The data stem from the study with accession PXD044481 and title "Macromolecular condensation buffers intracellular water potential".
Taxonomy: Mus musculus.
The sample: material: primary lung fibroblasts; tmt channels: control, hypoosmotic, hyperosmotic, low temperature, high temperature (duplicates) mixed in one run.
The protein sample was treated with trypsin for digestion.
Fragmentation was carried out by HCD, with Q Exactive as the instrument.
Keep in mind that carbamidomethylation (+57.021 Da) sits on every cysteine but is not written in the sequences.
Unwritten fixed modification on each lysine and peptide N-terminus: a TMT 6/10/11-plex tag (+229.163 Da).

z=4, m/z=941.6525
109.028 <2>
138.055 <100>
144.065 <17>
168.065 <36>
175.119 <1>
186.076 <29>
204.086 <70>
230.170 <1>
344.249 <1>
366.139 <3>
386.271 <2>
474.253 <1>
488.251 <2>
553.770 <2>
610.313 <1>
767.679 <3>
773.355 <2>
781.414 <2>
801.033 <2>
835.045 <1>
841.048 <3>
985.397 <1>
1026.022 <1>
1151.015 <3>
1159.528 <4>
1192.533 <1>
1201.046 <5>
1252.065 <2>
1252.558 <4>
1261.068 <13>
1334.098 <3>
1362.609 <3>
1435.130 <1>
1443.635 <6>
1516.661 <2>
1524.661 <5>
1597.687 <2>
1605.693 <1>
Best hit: RHEEGHMLN[Glycan:HexNAc4Hex3Fuc1]CTCFGQGR with an M+1 precursor - 0.90
PTMs: an N-glycan of composition HexNAc4Hex3Fuc1 on N9 | Elemental formula: C147[13C]4H241N36[15N]O68S3 | Matched intensity: 91% | Bond coverage: 7 of 16 | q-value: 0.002 | Protein match: Fibronectin (Fn1, P11276) | Location: 534-550 | Organism: Mus musculus | Stretches of unproven order: H2-E4, G5-H6, C10-G16
Assigned peaks:
- 138.055: HexNAc fragment oxonium
- 144.065: HexNAc fragment oxonium
- 168.065: HexNAc-2H2O oxonium
- 175.119: y1
- 186.076: HexNAc-H2O oxonium
- 204.086: HexNAc oxonium
- 230.170: tag ion
- 366.139: HexHexNAc oxonium
- 386.271: b1
- 488.251: b6++
- 553.770: b7++
- 610.313: b8++
- 773.355: Y0+++
- 781.414: b4
- 841.048: Y1+++
- 985.397: y8
- 1159.528: Y0++
- 1261.068: Y1++
- 1334.098: Y1+Fuc++
- 1362.609: Y2++
- 1443.635: Y3++
- 1524.661: Y4++
- 1605.693: Y5++